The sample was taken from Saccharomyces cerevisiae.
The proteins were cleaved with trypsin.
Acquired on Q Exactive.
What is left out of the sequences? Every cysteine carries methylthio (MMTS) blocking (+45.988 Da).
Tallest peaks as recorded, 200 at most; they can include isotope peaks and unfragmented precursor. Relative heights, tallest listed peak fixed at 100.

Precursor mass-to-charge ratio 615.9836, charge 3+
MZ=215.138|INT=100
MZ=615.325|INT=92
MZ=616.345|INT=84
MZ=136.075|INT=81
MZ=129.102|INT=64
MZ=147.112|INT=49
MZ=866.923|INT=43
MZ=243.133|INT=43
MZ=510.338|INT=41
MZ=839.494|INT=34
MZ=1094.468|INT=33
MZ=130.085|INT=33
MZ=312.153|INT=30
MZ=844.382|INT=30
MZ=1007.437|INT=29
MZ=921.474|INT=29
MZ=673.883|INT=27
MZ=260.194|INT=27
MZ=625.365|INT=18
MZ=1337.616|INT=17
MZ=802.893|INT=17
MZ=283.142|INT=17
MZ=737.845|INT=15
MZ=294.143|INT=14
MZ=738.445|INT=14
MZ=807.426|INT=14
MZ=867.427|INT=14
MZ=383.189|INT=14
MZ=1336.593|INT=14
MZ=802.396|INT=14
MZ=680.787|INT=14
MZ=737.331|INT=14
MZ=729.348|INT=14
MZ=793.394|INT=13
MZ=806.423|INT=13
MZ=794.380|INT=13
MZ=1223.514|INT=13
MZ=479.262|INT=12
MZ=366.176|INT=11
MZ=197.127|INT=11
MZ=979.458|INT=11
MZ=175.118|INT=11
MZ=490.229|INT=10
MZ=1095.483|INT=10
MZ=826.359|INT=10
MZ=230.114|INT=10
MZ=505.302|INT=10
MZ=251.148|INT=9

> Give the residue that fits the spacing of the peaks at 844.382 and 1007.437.
The spacing comes out at 163.055. That corresponds to tyrosine (Y), residue mass 163.063.

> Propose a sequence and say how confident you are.
LEENRDSYTLDHIIK
Match probability: 99%

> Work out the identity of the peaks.
129.102,y1-18
130.085,y1-17
136.075,Imm-Y
147.112,y1
215.138,a2
243.133,b2
251.148,int HI
260.194,y2
366.176,int LDH
479.262,int LDHI
510.338,y4
625.365,y5
737.331,b12^2
738.445,y6
793.394,y13-18^2
802.396,y13^2
802.893,y13^2 13C
826.359,b7-18
839.494,y7
844.382,b7
866.923,y14^2
867.427,y14^2 13C
1007.437,b8
1336.593,b11

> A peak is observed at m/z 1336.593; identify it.
The m/z 1336.593 peak is b11, meaning the first 11 residues (LEENRDSYTLD), charge 1+.

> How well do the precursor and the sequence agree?
The theoretical value, m/z 615.9829, yields a relative error of +1.2 ppm.

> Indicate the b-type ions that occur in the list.
b2, b7, b8, b11 and b12.

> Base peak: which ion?
m/z 215.138, ion a2, the first 2 residues (LE), charge 1+, minus CO.